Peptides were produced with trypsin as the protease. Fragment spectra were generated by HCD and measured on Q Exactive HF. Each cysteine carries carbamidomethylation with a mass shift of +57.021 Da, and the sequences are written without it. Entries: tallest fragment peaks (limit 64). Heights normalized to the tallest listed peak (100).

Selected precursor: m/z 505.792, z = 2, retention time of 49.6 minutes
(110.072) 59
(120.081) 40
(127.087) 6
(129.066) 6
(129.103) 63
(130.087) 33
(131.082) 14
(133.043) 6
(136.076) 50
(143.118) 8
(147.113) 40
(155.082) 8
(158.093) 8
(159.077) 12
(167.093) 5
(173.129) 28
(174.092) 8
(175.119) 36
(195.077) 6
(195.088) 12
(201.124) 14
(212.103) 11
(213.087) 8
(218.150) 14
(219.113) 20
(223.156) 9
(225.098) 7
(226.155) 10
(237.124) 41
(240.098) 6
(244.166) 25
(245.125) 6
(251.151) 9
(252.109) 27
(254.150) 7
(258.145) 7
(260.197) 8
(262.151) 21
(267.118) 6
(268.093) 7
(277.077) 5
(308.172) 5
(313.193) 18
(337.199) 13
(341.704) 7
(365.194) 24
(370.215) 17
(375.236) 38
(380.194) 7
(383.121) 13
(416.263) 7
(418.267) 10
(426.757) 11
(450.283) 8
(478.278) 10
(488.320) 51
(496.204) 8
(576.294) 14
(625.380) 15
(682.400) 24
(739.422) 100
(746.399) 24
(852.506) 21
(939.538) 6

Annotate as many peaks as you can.
y1 +R (175.119); y2 +S (262.151); y3 +I (375.236); y4 +I (488.320); y5 +H (625.380); y5(2+) (313.193); y6 +G (682.400); y6(2+) (341.704); y7 +G (739.422); y7(2+) (370.215); y8 +L (852.506); y8(2+) (426.757); y9 +S (939.538); b2 +AS (159.077); y1-17 (158.093); y2-17 (245.125); b3-18 (254.150); a2 (131.082); a3 (244.166); internal GH-28 (167.093); internal SL-28 (173.129); internal GH (195.088); internal SL (201.124); internal HI-28 (223.156); internal HI (251.151); internal GGH (252.109); internal SLG (258.145); internal GHI (308.172); internal LGGH (365.194); immonium H (110.072)

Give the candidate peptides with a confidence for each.
ASLGGHIISR
Chance of being right: 99%

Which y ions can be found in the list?
y1, y2, y3, y4, y5, y6, y7, y8 and y9.

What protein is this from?
Aldehyde oxidase 3 (Aox3, G3X982), residues 353 to 362.

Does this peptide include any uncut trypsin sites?
None were missed.

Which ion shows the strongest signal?
For m/z 739.422, the assignment is y7: the last 7 residues (GGHIISR), charge 1+.